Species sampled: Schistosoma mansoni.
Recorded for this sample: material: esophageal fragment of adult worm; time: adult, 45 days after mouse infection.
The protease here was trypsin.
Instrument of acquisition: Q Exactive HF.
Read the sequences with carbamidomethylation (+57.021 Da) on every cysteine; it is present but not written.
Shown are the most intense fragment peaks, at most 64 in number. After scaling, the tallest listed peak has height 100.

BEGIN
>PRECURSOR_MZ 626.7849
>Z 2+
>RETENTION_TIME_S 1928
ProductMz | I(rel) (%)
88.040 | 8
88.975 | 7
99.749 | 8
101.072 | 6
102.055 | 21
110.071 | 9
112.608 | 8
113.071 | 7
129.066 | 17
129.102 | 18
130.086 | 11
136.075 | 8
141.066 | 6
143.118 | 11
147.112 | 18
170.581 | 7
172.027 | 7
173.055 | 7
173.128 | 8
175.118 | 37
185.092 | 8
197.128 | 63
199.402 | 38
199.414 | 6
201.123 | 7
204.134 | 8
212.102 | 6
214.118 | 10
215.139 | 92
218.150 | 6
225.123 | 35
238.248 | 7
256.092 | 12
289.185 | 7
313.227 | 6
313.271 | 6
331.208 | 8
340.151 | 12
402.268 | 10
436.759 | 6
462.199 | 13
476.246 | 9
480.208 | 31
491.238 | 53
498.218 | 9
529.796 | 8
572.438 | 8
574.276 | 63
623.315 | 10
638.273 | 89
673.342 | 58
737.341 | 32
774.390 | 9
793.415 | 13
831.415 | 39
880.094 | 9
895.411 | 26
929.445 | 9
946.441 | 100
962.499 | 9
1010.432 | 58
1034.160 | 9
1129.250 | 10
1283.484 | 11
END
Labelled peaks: 175.118 y1 +R; 331.208 y3 +GV; 491.238 y4 +C; 638.273 y5 +M[+15.9949]; 737.341 y6 +V; 895.411 y8 +GT; 1010.432 y9 +D; 574.276 y5-CH4SO; 673.342 y6-CH4SO; 774.390 y7-CH4SO; 831.415 y8-CH4SO; 946.441 y9-CH4SO; 225.123 b2-H2O; 340.151 b3-H2O; 498.218 b5-H2O; 102.055 a1; 215.139 a2; 88.040 D immonium
Call: ELDGTVM[+15.9949]CGVR [near certain]
Calculated monoisotopic mass: 1251.5588 Da | Share of listed intensity explained: 59% | Bonds covered: 7 of 10 | Neutral mass: 1251.555 Da | Stretches of unproven order: E1-L2, G4-T5, G9-V10